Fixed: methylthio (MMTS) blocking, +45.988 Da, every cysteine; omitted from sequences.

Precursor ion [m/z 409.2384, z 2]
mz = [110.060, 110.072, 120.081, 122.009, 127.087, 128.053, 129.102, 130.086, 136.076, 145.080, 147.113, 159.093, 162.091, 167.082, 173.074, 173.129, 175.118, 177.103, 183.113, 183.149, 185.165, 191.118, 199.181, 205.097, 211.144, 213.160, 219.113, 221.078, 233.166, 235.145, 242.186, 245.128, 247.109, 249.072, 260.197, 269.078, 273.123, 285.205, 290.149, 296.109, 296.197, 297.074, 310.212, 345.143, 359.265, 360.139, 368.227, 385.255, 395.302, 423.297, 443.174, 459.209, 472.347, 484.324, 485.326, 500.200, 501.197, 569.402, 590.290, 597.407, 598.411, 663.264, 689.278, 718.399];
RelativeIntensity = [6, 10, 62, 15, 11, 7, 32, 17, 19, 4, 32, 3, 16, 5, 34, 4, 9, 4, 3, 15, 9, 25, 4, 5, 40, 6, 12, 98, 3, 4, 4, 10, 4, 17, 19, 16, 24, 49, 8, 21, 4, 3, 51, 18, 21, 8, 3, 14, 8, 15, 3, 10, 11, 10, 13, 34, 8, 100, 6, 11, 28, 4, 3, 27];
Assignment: VCPLVIK (firm)
Theoretical neutral mass: 816.4602 Da; Bonds covered: 6 of 6
Peak assignments:
129.102: y1-H2O+
130.086: y1-NH3+
147.113: y1+
221.078: a2+
242.186: y2-H2O+
249.072: b2+
260.197: y2+
285.205: y5++
310.212: internal PLV
359.265: y3+
360.139: internal CPL
423.297: internal PLVI
459.209: b4+
472.347: y4+
569.402: y5+
718.399: y6+

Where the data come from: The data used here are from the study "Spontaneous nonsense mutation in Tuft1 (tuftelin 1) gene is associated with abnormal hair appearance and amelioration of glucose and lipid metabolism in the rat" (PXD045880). Species sampled: Rattus norvegicus. Experimental condition: strain: BXH6 recombinant inbred; material: liver; genotype: Tuft1 nonsense mutant. Digestion was done with trypsin. Instrument: Orbitrap Exploris 480, HCD.